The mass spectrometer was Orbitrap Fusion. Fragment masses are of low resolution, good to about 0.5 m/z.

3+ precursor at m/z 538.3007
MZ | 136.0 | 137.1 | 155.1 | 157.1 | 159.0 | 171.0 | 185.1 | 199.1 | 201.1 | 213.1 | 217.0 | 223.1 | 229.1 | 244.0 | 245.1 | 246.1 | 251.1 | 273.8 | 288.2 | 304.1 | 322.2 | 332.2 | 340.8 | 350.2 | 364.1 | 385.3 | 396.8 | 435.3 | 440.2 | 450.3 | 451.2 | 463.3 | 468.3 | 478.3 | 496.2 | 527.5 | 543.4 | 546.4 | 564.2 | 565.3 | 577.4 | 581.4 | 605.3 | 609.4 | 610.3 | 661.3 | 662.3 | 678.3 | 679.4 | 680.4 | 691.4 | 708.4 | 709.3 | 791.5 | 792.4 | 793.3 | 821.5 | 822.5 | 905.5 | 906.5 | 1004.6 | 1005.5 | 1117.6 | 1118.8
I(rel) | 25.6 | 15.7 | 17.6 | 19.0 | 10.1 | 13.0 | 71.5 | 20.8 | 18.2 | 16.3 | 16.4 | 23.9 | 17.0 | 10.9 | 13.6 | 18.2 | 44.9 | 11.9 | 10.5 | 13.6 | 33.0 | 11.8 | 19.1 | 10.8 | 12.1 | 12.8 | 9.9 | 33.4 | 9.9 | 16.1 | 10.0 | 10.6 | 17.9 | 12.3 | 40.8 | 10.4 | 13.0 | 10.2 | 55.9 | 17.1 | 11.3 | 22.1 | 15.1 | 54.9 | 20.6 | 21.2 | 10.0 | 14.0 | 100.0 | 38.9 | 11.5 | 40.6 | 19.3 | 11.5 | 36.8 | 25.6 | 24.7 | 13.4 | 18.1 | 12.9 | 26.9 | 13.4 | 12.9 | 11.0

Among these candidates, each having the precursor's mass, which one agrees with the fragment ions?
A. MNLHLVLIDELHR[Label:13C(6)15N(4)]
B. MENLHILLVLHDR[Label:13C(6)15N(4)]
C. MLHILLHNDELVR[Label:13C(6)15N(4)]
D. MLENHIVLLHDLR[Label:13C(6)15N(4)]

Final answer: A, MNLHLVLIDELHR[Label:13C(6)15N(4)]. Matched fragment ions of the b and y series: 16 for A, 1 for B, 5 for C and 3 for D.

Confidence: high, 99%
Annotated peaks: 679.4: y5; 185.1: y1; 564.2: y4; 609.4: b5; 496.2: b4; 708.4: b6; 680.4: y5 isotope; 792.4: y6; 435.3: y3; 322.2: y2; 1004.6: y8; 821.5: b7; 661.3: y5-H2O; 610.3: b5 isotope; 709.3: b6 isotope; 246.1: b2; 905.5: y7; 468.3: a4 or b8++; 565.3: y4 isotope; 229.1: b2-NH3; 1005.5: y8 isotope; 822.5: b7 isotope; 906.5: y7 isotope; 1117.6: y9; 1118.8: y9 isotope; 396.8: y6++